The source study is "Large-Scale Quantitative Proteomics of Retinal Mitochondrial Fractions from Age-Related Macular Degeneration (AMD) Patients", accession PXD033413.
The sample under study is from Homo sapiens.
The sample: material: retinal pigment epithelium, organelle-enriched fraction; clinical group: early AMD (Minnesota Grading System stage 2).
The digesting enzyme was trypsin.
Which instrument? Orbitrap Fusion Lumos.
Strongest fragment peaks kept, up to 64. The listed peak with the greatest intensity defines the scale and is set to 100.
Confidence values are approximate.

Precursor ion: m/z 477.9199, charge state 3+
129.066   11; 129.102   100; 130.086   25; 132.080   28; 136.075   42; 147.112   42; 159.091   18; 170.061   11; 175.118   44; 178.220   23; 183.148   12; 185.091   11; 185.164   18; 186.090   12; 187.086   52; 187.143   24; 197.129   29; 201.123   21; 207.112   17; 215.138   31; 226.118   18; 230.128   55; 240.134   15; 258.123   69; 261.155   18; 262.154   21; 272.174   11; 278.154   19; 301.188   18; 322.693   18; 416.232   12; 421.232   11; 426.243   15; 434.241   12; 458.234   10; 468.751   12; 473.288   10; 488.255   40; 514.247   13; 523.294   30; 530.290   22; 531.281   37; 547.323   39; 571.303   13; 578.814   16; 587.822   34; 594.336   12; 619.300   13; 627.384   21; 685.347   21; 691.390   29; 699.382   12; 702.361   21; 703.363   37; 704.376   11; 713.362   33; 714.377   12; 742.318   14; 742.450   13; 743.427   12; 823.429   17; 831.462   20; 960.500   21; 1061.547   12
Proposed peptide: AWLTEKEEALNK, firm, 99%
Formula: C64H102N16O21 | Calculated mass: 1430.7405 Da | Cleavages seen: 7 of 11 | Source protein: Utrophin (UTRN, P46939) | Location: 543-554
What each peak is:
- y1-H2O, 129.102
- b2, 258.123
- a2, 230.128
- y1, 147.112
- y6, 703.363
- y9 2+, 531.281
- y10 2+, 587.822
- y1-NH3, 130.086
- y8, 960.500
- y6-H2O, 685.347
- y7, 831.462
- imm. W, 159.091
- y2, 261.155
- y10-H2O 2+, 578.814
- y9, 1061.547
- y7 2+, 416.232